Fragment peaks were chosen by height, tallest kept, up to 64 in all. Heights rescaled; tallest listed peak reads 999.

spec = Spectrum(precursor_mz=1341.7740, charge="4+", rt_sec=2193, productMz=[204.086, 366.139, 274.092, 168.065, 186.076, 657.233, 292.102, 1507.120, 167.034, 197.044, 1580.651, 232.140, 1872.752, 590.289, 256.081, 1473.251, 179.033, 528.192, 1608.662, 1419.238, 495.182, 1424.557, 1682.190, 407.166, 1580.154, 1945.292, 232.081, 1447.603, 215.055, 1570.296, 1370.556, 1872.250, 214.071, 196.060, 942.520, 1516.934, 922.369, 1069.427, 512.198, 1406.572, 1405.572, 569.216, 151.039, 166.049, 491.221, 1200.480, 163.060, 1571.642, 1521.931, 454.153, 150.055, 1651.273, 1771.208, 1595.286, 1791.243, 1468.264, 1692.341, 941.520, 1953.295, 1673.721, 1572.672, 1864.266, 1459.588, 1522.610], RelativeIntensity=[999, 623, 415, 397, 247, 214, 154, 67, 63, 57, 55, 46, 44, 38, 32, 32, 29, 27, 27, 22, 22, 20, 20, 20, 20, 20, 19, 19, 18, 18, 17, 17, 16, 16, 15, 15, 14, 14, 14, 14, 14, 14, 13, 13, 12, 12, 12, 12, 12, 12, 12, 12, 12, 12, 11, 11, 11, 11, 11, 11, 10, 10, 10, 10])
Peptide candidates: no peptide assigned
Measured neutral mass: 5363.067 Da

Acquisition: The protease here was trypsin. The data were collected using HCD fragmentation.